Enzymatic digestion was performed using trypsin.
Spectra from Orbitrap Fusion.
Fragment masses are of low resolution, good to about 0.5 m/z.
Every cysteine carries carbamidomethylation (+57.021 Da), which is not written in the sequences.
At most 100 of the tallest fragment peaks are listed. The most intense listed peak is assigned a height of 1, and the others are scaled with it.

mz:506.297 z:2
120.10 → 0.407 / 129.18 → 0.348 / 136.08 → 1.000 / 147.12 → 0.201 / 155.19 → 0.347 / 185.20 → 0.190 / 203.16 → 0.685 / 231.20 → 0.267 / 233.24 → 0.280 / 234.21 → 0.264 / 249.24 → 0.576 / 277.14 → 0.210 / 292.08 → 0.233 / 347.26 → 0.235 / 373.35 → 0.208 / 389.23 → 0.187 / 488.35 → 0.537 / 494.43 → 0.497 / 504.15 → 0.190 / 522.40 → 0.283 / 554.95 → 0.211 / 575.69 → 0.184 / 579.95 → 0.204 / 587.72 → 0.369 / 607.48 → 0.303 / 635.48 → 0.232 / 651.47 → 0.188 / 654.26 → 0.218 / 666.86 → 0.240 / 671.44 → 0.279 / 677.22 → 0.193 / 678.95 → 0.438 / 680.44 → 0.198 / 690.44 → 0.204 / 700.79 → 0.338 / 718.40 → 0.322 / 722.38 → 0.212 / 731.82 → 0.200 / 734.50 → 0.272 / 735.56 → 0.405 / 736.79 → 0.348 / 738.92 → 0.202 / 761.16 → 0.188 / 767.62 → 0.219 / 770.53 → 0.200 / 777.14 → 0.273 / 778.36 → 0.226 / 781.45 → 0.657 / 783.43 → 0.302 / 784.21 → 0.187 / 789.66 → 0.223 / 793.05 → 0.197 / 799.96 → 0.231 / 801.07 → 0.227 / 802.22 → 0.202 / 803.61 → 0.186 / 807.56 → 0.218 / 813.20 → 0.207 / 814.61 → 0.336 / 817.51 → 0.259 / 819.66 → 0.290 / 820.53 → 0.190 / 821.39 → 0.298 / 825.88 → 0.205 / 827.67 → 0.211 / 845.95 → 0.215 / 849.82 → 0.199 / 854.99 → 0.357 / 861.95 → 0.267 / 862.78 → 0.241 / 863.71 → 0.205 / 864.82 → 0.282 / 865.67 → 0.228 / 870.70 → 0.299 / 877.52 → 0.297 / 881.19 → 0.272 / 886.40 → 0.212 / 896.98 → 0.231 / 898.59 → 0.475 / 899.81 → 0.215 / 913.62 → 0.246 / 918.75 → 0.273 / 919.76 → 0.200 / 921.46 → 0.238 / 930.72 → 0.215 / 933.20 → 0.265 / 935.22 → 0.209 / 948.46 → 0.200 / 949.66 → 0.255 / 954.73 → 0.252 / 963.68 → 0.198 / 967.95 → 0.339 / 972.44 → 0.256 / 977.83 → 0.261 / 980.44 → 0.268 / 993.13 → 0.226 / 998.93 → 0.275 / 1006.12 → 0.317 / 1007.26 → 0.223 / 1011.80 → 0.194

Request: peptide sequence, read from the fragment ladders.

With m/z 506.297 and charge 2+, the precursor has a neutral mass of 1010.579 Da.

y ladder from the C-terminus, baseline water + proton = 19.018:
y1 147.12: +128.10 = K/Q
y3 347.26: +200.14 = a gap (could be A + E, or L/I + S, or T + V, in either order)
y4 494.43: +147.17 = F
y5 607.48: +113.05 = L/I
y6 735.56: +128.08 = K/Q
y7 898.59: +163.03 = Y
Final y -> MH+: 113.00 = L/I

Combined: LY(K/Q)LF[200.14](K/Q). These steps give only the mass of each gap. Each L may be isoleucine.

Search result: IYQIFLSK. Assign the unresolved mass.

The gap of 200.14 is LS, calculated 200.116.
The peptide's calculated mass is 1010.580 Da.

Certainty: almost certain, 99%
What each peak is:
immonium Y	136.08
a2	249.24
y4	494.43
y7	898.59
immonium F	120.10
y6	735.56
y1-H2O	129.18
y5	607.48
y3	347.26
b2	277.14
y1	147.12